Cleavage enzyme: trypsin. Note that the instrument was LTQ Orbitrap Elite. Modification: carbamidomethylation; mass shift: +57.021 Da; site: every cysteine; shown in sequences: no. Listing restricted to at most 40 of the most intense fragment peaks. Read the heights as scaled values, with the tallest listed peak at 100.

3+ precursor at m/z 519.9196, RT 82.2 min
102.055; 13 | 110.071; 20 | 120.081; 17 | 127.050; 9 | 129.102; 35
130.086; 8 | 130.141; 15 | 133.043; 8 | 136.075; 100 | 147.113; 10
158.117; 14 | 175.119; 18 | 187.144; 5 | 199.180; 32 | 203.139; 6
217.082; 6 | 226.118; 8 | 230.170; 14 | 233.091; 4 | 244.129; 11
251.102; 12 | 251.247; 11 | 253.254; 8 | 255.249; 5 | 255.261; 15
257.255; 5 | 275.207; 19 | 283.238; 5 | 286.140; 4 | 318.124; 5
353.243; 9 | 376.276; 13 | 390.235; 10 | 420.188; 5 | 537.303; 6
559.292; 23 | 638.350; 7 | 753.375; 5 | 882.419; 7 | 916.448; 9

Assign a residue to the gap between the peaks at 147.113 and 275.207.
Difference 128.094, in line with lysine (K) (residue mass 128.095).

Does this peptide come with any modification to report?
The answer is no.

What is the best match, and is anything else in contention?
LIGDYNEDTFDKK [0.99]

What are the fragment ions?
147.113 is y1 +K, 275.207 is y2 +K, 390.235 is y3 +D, 537.303 is y4 +F, 638.350 is y5 +T, 753.375 is y6 +D, 882.419 is y7 +E, 129.102 is y1-18, 130.086 is y1-17, 199.180 is a2, 217.082 is internal-DT, 244.129 is internal-DK, 286.140 is internal-IGD, 102.055 is imm. E, 120.081 is imm. F, 136.075 is imm. Y

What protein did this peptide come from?
aspartate transaminase (MGAL_10B042773, A0A8B6GLQ5), residues 19 to 31.

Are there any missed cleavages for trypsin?
1; cleavage was missed after K12.

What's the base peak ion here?
m/z 136.075: imm. Y, the immonium ion of tyrosine.